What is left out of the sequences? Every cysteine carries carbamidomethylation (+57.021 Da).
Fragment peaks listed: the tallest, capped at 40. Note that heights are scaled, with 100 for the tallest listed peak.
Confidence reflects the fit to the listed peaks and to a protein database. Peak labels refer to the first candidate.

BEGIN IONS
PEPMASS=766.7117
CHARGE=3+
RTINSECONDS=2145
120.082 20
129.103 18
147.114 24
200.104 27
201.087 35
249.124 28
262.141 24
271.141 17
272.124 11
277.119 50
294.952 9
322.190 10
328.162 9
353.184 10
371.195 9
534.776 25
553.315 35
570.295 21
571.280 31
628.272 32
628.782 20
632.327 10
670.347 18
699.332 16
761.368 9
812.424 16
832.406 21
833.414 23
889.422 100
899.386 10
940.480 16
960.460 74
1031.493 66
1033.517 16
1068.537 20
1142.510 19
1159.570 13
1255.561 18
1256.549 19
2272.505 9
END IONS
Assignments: 147.114 y(1) +K | 632.327 y(5) | 761.368 y(6) +E | 832.406 y(7) +A | 889.422 y(8) +G | 960.460 y(9) +A | 1031.493 y(10) +A | 1159.570 y(11) +Q | 571.280 b(5) | 699.332 b(6) +Q | 812.424 b(7) +L | 940.480 b(8) +Q | 1068.537 b(9) +Q | 534.776 b(9)(2+) | 570.295 b(10)(2+) +A | 129.103 y(1)-H2O | 1142.510 y(11)-NH3 | 200.104 internal-QA | 201.087 internal-EA | 271.141 internal-AQA | 328.162 internal-QQA | 833.414 y(7)+i
Best hit: (ac)-AEAEKQLQQAQAAGAEQEVEK
Match probability: 70%
Could also be: AEAEK(ac)QLQQAQAAGAEQEVEK [30%]
Localization is not certain.
From protein: Flap endonuclease 1 (FEN1, P39748)
Species: Homo sapiens
Neutral mass: 2297.113 Da

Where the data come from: Sample organism: Homo sapiens. Proteins were proteolysed with trypsin. MS2 fragmentation method: HCD.